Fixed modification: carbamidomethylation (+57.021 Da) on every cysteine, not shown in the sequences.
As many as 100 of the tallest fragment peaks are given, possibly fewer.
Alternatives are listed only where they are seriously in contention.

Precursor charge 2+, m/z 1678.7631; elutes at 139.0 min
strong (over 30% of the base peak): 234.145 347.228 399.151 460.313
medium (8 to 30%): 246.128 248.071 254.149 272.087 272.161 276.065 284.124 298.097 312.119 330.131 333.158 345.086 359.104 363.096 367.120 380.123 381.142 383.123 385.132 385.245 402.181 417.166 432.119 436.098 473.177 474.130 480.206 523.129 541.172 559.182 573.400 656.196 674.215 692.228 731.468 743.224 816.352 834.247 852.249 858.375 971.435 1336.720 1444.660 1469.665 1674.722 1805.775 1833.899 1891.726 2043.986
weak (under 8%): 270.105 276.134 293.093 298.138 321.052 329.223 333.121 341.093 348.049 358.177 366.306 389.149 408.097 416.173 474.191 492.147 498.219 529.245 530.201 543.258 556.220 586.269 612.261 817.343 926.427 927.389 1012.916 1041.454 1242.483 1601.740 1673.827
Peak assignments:
| m/z | ion |
|---|---|
| 234.145 | y2+ |
| 347.228 | y3+ |
| 399.151 | b4-H2O+ |
| 460.313 | y4+ |
| 254.149 | internal GTL-H2O |
| 345.086 | internal SCD-H2O |
| 363.096 | internal SCD |
| 573.400 | y5+ |
| 312.119 | b3-H2O+ |
| 731.468 | y7+ |
| 333.158 | internal QGF |
| 385.245 | internal GTLL |
| 436.098 | internal CDC |
| 523.129 | internal SCDC |
| 330.131 | b3+ |
| 674.215 | b6-H2O+ |
| 1891.726 | b16-NH3+ |
| 852.249 | b7+ |
| 402.181 | internal CLQ |
| 834.247 | b7-H2O+ |
| 385.132 | internal CHS |
| 272.161 | internal GTL |
| 559.182 | b5-H2O+ |
| 692.228 | b6+ |
| 417.166 | b4+ |
| 367.120 | internal CHS-H2O |
| 389.149 | internal DCL |
| 329.223 | y3-H2O+ |
| 333.121 | internal GSGM |
Suggested sequence: EAESCDCLQGFQVCHSLGGGTGSGMGTLLISK
Match probability: 0.90
Modifications: only the fixed ones; Calculated monoisotopic mass: 3355.4941 Da; Mass error: +5.2 ppm; Share of listed intensity explained: 54%; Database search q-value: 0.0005; Protein match: Tubulin beta-1/beta-2 chain (TUBB1, P04690); Protein's organism: Chlamydomonas reinhardtii

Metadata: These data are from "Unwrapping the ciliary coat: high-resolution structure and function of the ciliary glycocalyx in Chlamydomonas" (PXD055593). The origin of the sample is Chlamydomonas reinhardtii. Sample conditions: strain: M32; genotype: wild type; material: isolated cilia. Proteolysis: trypsin. Recorded with HCD fragmentation (instrument: Q Exactive HF).